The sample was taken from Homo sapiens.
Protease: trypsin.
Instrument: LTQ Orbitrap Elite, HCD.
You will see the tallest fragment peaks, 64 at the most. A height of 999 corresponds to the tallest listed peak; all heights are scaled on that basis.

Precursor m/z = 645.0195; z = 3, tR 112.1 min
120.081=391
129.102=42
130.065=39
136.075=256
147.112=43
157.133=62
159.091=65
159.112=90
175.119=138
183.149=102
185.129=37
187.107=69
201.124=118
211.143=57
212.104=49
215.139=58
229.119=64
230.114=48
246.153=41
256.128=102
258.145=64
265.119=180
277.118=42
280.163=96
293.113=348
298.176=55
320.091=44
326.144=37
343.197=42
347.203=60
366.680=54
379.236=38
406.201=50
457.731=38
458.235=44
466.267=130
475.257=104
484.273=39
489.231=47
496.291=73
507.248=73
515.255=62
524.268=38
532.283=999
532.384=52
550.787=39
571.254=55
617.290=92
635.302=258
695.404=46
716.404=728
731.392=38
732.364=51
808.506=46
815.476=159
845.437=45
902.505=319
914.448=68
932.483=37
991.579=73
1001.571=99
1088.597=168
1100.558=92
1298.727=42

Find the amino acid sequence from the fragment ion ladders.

The precursor at m/z 645.0195, charge 3+, has a neutral mass of 1932.037 Da.

Here is the y series, read from the C-terminus and starting from water plus a proton (19.018):
y1 175.119: +156.101 = R
y2 246.153: +71.034 = A
y3 347.203: +101.050 = T
y4 475.257: +128.054 = Q
y5 532.283: +57.026 = G
y7 716.404: +184.121 = perhaps A + L/I (order unknown)
y8 815.476: +99.072 = V
y9 902.505: +87.029 = S
y10 1001.571: +99.066 = V
y11 1088.597: +87.026 = S
y13 1298.727: +210.130 = perhaps L/I + P (order unknown)
Final y -> MH+: 634.32 = residues left unassigned

b ladder from the N-terminus, baseline proton = 1.007:
b2 293.113: +292.106 = perhaps E + Y (order unknown)
b3 406.201: +113.088 = L/I
b4 507.248: +101.047 = T
b5 635.302: +128.054 = Q
b6 732.364: +97.062 = P
b7 845.437: +113.073 = L/I
b8 932.483: +87.046 = S

The steps fix <292.106>LTQPLSVSV<184.121>GQTAR, where a mass stands for residues that they leave open. L = Leu or Ile.

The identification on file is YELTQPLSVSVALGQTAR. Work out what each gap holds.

- YE: calculated 292.106, observed 292.106
- AL: calculated 184.121, observed 184.121
The whole peptide comes to 1932.032 Da, against 1932.037 measured.

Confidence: secure, 99%
Fragment annotation: 136.075 = Imm-Y; 157.133 = AL-CO internal; 159.112 = SV-CO internal; 175.119 = y1; 183.149 = PL-CO internal; 185.129 = AL internal; 187.107 = SV internal; 201.124 = LS internal; 211.143 = PL internal; 212.104 = TQ-H2O internal; 215.139 = LT internal; 230.114 = TQ internal; 246.153 = y2; 258.145 = SVA internal; 265.119 = a2; 280.163 = PLS-H2O internal; 293.113 = b2; 298.176 = PLS internal; 343.197 = LTQ internal; 347.203 = y3; 406.201 = b3; 458.235 = y4-NH3; 475.257 = y4; 484.273 = PLSVS internal; 489.231 = b4-H2O; 507.248 = b4; 515.255 = y5-NH3; 532.283 = y5; 617.290 = b5-H2O; 635.302 = b5; 716.404 = y7; 732.364 = b6; 815.476 = y8; 845.437 = b7; 902.505 = y9; 914.448 = b8-H2O; 932.483 = b8; 1001.571 = y10; 1088.597 = y11; 1100.558 = b10-H2O; 1298.727 = y13